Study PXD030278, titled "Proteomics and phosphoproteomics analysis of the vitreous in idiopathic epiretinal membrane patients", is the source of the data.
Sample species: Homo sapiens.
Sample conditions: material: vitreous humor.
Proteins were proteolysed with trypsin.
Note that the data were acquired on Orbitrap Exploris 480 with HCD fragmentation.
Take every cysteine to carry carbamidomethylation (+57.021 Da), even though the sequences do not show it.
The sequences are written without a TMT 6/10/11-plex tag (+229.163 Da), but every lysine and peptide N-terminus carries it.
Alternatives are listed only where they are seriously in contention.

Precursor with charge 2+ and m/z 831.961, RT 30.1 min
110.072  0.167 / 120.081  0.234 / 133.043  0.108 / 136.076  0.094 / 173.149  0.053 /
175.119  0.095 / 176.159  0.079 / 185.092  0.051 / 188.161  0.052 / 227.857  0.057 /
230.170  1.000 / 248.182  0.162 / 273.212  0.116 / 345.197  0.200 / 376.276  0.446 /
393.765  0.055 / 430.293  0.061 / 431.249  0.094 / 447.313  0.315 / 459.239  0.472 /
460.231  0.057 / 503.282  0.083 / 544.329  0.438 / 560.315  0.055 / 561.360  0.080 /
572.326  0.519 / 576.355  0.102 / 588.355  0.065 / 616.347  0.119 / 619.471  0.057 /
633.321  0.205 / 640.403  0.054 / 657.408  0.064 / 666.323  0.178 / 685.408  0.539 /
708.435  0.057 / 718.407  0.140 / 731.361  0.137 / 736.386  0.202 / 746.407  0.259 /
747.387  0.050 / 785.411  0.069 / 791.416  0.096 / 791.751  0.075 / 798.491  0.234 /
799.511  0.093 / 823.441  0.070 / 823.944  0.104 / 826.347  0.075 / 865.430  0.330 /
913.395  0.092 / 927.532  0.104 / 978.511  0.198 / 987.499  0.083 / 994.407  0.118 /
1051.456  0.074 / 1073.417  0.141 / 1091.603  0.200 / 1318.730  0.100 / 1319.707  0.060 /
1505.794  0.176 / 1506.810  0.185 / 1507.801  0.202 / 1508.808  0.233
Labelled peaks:
ion	m/z
intact tag	230.170
b4	685.408
b3	572.326
b2	459.239
y1	376.276
a3	544.329
y5	865.430
y2	447.313
b5	798.491
y4	736.386
b1	345.197
y7	1091.603
y6	978.511
C(cam) immonium	133.043
prec-17(2+) 13C	823.944
b6	927.532
y3	576.355
y9	1318.730
a2	431.249
prec-17(2+)	823.441
Candidate sequences:
  DNILIECEAK | confident
Backbone bonds with an ion: 9 of 9
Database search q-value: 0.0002
Precursor neutral mass: 1661.907 Da